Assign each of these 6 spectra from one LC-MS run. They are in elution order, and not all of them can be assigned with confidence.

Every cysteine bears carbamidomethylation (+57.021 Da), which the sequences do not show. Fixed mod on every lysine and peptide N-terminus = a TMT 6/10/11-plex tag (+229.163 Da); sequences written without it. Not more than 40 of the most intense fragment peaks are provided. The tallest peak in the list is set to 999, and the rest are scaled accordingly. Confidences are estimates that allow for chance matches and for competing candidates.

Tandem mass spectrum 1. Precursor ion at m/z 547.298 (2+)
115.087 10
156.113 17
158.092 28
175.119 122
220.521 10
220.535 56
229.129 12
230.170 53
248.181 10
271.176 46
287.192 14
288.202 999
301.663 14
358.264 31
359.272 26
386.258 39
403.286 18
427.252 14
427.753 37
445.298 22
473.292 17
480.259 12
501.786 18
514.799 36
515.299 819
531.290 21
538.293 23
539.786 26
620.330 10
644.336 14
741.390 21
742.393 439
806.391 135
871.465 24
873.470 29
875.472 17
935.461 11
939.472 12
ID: GVSM(+15.99)ADLR [0.85]
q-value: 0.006 | Measured neutral mass: 1092.581 Da
Fragment matches:
m/z 158.09: y1-NH3
m/z 175.12: y1
m/z 230.17: intact tag
m/z 271.18: y2-NH3
m/z 287.19: b1
m/z 288.20: y2
m/z 358.26: a2
m/z 386.26: b2
m/z 445.30: a3
m/z 473.29: b3
m/z 515.30: parent-CH4SO^2+
m/z 538.29: parent-H2O^2+
m/z 620.33: b4
m/z 644.34: y6-CH4SO
m/z 742.39: b6-CH4SO
m/z 806.39: b6

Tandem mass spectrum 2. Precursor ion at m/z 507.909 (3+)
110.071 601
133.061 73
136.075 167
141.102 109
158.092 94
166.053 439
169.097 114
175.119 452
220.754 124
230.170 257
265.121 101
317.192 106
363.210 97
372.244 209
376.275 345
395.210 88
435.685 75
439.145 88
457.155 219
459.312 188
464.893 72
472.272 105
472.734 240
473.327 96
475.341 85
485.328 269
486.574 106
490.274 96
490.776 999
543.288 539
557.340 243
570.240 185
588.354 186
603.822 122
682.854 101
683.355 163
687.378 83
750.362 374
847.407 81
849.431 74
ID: unassigned
Measured neutral mass: 1520.705 Da

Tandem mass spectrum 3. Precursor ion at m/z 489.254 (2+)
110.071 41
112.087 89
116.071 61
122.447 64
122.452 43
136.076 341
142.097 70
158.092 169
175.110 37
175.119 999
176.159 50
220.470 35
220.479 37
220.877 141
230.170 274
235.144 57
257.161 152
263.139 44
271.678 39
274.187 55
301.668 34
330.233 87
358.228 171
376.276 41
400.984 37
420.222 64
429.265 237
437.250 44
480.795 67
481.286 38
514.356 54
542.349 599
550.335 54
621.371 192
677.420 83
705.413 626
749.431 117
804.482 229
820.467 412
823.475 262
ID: no confident match
Measured neutral mass: 976.493 Da

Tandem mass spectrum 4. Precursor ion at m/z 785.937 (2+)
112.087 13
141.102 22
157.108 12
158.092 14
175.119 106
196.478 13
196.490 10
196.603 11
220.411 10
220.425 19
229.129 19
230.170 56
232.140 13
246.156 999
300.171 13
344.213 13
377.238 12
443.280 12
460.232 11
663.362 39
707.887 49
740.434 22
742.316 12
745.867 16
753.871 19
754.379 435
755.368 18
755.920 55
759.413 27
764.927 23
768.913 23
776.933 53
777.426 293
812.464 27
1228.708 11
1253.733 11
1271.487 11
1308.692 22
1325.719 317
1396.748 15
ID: NVCRPLAIGDAR [0.60]
Measured neutral mass: 1569.859 Da
Fragment matches:
m/z 112.09: immonium R-NH3
m/z 157.11: y1-H2O
m/z 158.09: y1-NH3
m/z 175.12: y1
m/z 229.13: y2-NH3
m/z 230.17: intact tag
m/z 246.16: y2
m/z 344.21: b1
m/z 443.28: b2
m/z 663.36: b10^2+
m/z 759.41: b4
m/z 776.93: parent-H2O^2+
m/z 777.43: parent-NH3^2+
m/z 812.46: y8
m/z 1308.69: b10-NH3
m/z 1325.72: b10
m/z 1396.75: b11

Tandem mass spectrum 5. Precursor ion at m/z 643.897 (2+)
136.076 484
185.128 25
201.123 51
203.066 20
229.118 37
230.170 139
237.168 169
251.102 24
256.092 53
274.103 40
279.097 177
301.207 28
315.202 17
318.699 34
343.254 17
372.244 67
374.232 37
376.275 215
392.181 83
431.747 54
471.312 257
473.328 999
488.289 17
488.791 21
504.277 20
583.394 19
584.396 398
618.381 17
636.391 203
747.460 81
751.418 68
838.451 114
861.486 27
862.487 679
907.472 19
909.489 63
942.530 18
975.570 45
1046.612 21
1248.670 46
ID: LIIVDELSR [0.30]
Measured neutral mass: 1285.779 Da
Fragment matches:
m/z 230.17: intact tag
m/z 343.25: b1
m/z 504.28: y4

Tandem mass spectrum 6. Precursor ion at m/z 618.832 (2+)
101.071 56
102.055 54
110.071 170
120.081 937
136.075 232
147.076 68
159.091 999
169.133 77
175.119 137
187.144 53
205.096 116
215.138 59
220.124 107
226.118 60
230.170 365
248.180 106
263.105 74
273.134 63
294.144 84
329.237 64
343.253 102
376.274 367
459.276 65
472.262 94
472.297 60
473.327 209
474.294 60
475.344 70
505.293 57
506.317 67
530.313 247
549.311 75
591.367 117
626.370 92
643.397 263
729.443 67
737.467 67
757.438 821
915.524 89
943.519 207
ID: TQALNWFGA [0.85]
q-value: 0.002 | Measured neutral mass: 1235.649 Da
Fragment matches:
m/z 101.07: immonium Q
m/z 120.08: immonium F
m/z 147.08: y2
m/z 159.09: immonium W
m/z 205.10: int FG
m/z 230.17: intact tag
m/z 294.14: y3
m/z 459.28: b2
m/z 530.31: b3
m/z 626.37: b4-NH3
m/z 643.40: b4
m/z 729.44: a5
m/z 757.44: b5
m/z 915.52: a6
m/z 943.52: b6

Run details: Species: Oceanidesulfovibrio marinus. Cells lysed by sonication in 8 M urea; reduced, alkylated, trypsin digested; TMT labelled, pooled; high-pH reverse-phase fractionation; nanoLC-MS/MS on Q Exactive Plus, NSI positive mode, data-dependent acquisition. The sample: run type: fraction series; strain: CS1; material: cells. The digest was prepared with trypsin. Spectra were acquired by HCD fragmentation; the instrument was Q Exactive Plus.